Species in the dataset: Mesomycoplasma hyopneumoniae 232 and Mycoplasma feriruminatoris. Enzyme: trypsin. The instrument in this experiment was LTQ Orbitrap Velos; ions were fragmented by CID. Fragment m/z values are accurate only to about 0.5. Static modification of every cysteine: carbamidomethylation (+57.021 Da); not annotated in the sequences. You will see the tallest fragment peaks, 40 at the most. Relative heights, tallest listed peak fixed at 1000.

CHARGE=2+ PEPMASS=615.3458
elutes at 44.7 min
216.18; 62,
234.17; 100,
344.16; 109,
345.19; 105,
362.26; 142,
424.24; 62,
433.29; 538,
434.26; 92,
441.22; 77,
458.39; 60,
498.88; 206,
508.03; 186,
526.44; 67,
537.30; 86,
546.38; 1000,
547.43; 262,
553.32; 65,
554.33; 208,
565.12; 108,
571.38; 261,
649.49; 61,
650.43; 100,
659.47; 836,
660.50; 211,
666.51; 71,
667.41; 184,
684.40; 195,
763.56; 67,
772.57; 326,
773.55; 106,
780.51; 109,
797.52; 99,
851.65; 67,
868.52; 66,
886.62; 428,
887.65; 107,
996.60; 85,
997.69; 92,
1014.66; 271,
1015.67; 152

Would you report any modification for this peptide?
No, none.

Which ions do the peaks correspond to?
234.17 -> y2 +SK, 362.26 -> y3 +Q, 433.29 -> y4 +A, 546.38 -> y5 +L, 659.47 -> y6 +I, 772.57 -> y7 +L, 886.62 -> y8 +N, 1014.66 -> y9 +Q, 508.03 -> y9(2+), 565.12 -> y10(2+) +N, 344.16 -> b3 +TNQ, 458.39 -> b4 +N, 571.38 -> b5 +L, 684.40 -> b6 +I, 797.52 -> b7 +L, 868.52 -> b8 +A, 996.60 -> b9 +Q, 997.69 -> y9-17, 441.22 -> b4-17, 553.32 -> b5-18, 554.33 -> b5-17, 666.51 -> b6-18, 667.41 -> b6-17, 780.51 -> b7-17, 851.65 -> b8-17, 434.26 -> y4 13C, 547.43 -> y5 13C, 660.50 -> y6 13C, 773.55 -> y7 13C, 887.65 -> y8 13C, 1015.67 -> y9 13C

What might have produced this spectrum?
1. TNQNLILAQSK: 0.99

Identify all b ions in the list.
b3, b4, b5, b6, b7, b8 and b9.

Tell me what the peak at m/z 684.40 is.
m/z 684.40 = b6; the first 6 residues (TNQNLI), charge 1+.